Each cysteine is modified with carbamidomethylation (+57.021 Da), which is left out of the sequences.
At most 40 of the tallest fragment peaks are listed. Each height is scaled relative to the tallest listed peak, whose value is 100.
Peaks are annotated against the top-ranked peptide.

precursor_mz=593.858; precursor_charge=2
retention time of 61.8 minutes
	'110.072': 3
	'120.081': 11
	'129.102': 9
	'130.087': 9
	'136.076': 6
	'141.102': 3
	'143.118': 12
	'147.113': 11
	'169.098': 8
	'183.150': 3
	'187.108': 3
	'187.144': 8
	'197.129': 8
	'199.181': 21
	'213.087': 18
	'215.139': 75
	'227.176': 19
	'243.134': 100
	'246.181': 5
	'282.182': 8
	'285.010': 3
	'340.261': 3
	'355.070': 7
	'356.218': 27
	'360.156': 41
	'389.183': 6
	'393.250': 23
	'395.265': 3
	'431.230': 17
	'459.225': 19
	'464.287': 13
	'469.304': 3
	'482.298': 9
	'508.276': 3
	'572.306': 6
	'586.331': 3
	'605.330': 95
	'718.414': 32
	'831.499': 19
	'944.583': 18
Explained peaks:
mz,ion
147.113,y_1
246.181,y_2
393.250,y_3
508.276,y_4
605.330,y_5
718.414,y_6
831.499,y_7
944.583,y_8
243.134,b_2
356.218,b_3
469.304,b_4
129.102,y_1-H2O
130.087,y_1-NH3
215.139,a_2
199.181,IL-CO internal
213.087,PD internal
227.176,IL internal
340.261,ILI internal
360.156,PDF internal
459.225,PDFV internal
120.081,immonium F
First choice: LEILIPDFVK
Probability correct: 0.99
Modified residues: none
Matched intensity: 82%
Bonds covered: 8 of 9

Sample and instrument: The sample under study is from Homo sapiens. How were the ions fragmented? By HCD.